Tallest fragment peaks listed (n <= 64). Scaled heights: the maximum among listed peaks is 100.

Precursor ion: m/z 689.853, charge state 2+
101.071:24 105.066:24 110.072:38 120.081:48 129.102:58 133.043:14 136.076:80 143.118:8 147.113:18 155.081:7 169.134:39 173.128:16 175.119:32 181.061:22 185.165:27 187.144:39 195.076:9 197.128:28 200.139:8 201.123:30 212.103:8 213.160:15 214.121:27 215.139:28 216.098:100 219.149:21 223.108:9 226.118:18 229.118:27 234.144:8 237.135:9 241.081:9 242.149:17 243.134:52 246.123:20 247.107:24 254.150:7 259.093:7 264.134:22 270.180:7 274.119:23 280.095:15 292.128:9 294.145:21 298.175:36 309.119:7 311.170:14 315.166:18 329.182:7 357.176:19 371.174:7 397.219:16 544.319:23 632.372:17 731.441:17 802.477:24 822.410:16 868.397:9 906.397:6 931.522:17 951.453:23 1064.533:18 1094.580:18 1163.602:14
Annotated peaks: 175.119 is y1+, 544.319 is y4+, 822.410 is y6+, 951.453 is y7+, 1064.533 is y8+, 1163.602 is y9+, 216.098 is b2+, 315.166 is b3+, 357.176 is int. DLQ, 101.071 is imm(Q), 136.076 is imm(Y)
Potential peptides:
* SQVLEYDLQQR (prob. 99%)
Molecular formula: C59H95N17O21 | Cleavages seen: 6 of 10 | Protein match: Inositol-3-phosphate synthase (INO1, P11986) | Organism: Saccharomyces cerevisiae | Neutral mass: 1377.691 Da | Residues whose order the peaks leave open: S1-Q2, Y6-D7, L8-Q10

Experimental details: Taxon: Saccharomyces cerevisiae. Cells lysed by sonication in ProteaseMAX, reduced, alkylated, trypsin digested, desalted on Oasis HLB. Nano LC C18 (120 min gradient) on Q Exactive HF, DDA top 15. The sample: medium: YPD. Peptides were produced with trypsin as the protease. MS/MS acquired on Q Exactive HF.